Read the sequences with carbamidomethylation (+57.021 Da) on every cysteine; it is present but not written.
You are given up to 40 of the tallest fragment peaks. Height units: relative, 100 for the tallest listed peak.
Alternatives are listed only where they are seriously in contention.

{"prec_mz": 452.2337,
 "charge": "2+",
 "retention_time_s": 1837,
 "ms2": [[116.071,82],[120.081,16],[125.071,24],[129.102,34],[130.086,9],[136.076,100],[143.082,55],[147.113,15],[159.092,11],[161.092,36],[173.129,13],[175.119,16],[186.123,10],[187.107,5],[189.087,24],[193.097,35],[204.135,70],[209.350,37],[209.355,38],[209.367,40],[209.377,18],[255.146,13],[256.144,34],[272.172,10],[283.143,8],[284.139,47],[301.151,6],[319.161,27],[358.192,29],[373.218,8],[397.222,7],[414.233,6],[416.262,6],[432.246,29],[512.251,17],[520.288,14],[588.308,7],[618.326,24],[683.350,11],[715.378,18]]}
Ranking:
1. STPWLDGK 0.99
Molecular formula: C41H62N10O13
Calculated monoisotopic mass: 902.4498 Da
Precursor error: +3.4 ppm
Measured neutral mass: 902.453 Da
Labelled peaks: 147.11 -> y1; 204.14 -> y2; 319.16 -> y3; 432.25 -> y4; 618.33 -> y5; 715.38 -> y6; 358.19 -> y6++; 189.09 -> b2; 129.10 -> y1-H2O; 130.09 -> y1-NH3; 186.12 -> y2-H2O; 187.11 -> y2-NH3; 301.15 -> y3-H2O; 414.23 -> y4-H2O; 161.09 -> a2; 397.22 -> internal PWL; 512.25 -> internal PWLD; 159.09 -> Imm-W

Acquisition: Material from Macrostomum lignano was analysed. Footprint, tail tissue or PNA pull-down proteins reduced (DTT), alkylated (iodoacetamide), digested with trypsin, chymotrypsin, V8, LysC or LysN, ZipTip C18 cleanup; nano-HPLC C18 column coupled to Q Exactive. Experimental condition: strain: DV1. The protein sample was treated with trypsin for digestion. Instrument used: Q Exactive. Fragmentation used: HCD.